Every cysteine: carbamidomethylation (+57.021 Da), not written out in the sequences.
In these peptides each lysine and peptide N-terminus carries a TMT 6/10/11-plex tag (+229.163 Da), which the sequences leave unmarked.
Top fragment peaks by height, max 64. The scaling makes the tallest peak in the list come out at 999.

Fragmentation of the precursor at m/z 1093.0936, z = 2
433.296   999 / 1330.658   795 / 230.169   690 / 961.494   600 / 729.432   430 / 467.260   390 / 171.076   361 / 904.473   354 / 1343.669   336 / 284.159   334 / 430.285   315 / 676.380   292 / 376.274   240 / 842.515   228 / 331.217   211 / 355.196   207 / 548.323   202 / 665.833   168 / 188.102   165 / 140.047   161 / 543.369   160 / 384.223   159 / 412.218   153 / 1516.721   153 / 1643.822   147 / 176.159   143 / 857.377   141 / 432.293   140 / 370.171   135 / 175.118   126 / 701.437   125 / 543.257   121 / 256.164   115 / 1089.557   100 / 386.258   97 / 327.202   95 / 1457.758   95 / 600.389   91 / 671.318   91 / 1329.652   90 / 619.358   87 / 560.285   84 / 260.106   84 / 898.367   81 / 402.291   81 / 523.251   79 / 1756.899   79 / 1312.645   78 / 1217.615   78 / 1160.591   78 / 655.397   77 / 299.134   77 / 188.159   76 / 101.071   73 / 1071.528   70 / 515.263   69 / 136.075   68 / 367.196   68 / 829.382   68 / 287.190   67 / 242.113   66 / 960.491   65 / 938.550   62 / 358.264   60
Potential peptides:
  TVIGELPPASSSLAANICR	90%
Mods: only the fixed ones | Explained intensity: 24% | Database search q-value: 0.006 | Taxon: Nematostella vectensis | Residues the ladder does not order: P7-C18
Fragment matches:
433.296   999 = ? / 1330.658   795 = ? / 230.169   690 = intact tag / 961.494   600 = ? / 729.432   430 = b5 / 467.260   390 = ? / 171.076   361 = ? / 904.473   354 = ? / 1343.669   336 = y13 / 284.159   334 = ? / 430.285   315 = b2 / 676.380   292 = ? / 376.274   240 = ? / 842.515   228 = b6 / 331.217   211 = b1 / 355.196   207 = ? / 548.323   202 = ? / 665.833   168 = ? / 188.102   165 = ? / 140.047   161 = ? / 543.369   160 = b3 / 384.223   159 = ? / 412.218   153 = ? / 1516.721   153 = ? / 1643.822   147 = ? / 176.159   143 = ? / 857.377   141 = ? / 432.293   140 = ? / 370.171   135 = ? / 175.118   126 = y1 / 701.437   125 = a5 / 543.257   121 = ? / 256.164   115 = ? / 1089.557   100 = ? / 386.258   97 = ? / 327.202   95 = ? / 1457.758   95 = ? / 600.389   91 = b4 / 671.318   91 = ? / 1329.652   90 = ? / 619.358   87 = ? / 560.285   84 = ? / 260.106   84 = ? / 898.367   81 = ? / 402.291   81 = a2 / 523.251   79 = ? / 1756.899   79 = ? / 1312.645   78 = ? / 1217.615   78 = ? / 1160.591   78 = ? / 655.397   77 = ? / 299.134   77 = ? / 188.159   76 = ? / 101.071   73 = ? / 1071.528   70 = ? / 515.263   69 = ? / 136.075   68 = ? / 367.196   68 = ? / 829.382   68 = ? / 287.190   67 = ? / 242.113   66 = ? / 960.491   65 = ? / 938.550   62 = ? / 358.264   60 = ?

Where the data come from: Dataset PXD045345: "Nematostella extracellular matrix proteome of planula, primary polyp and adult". The origin of the sample is Nematostella vectensis. Sample details: material: decellularized mesoglea (extracellular matrix). Cleaved with trypsin. The mass spectrometer used for acquisition was Q Exactive.